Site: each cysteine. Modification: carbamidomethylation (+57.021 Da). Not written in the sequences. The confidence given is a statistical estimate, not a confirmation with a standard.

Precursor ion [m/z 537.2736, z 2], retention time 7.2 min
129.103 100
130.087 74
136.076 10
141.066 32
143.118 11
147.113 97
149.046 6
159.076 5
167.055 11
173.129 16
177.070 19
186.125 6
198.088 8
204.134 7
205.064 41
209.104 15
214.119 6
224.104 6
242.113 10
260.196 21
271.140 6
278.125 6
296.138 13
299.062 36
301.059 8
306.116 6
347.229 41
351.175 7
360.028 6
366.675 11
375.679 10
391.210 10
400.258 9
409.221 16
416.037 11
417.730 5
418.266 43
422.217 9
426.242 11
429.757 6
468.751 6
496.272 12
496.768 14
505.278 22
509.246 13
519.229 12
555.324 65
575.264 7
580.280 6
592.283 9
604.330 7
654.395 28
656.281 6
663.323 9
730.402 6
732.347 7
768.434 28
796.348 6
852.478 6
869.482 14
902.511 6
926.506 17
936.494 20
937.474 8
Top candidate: M[+15.9949]GTNVHASIK (confident)
Mods: oxidation on M1 | Elemental formula: C44H76N14O15S | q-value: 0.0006
Fragment matches: 129.103 (y1-H2O), 130.087 (y1-NH3), 141.066 (b2-CH4SO), 147.113 (y1), 159.076 (internal GT), 177.070 (a2), 186.125 (internal NV-CO), 205.064 (b2), 209.104 (internal HA), 214.119 (internal NV), 242.113 (b3-CH4SO), 260.196 (y2), 278.125 (internal HAS-H2O), 296.138 (internal HAS), 306.116 (b3), 347.229 (y3), 400.258 (y4-H2O), 409.221 (internal HASI), 418.266 (y4), 422.217 (internal NVHA), 426.242 (y8-H2O 2+), 505.278 (p-CH4SO 2+), 519.229 (b5), 555.324 (y5), 592.283 (b6-CH4SO), 654.395 (y6), 656.281 (b6), 663.323 (b7-CH4SO), 768.434 (y7), 796.348 (b8-H2O), 869.482 (y8), 926.506 (y9)

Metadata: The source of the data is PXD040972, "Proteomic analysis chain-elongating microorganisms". Enzyme used for proteolysis: trypsin. Peptides were fragmented with HCD and the spectra were recorded on Q Exactive.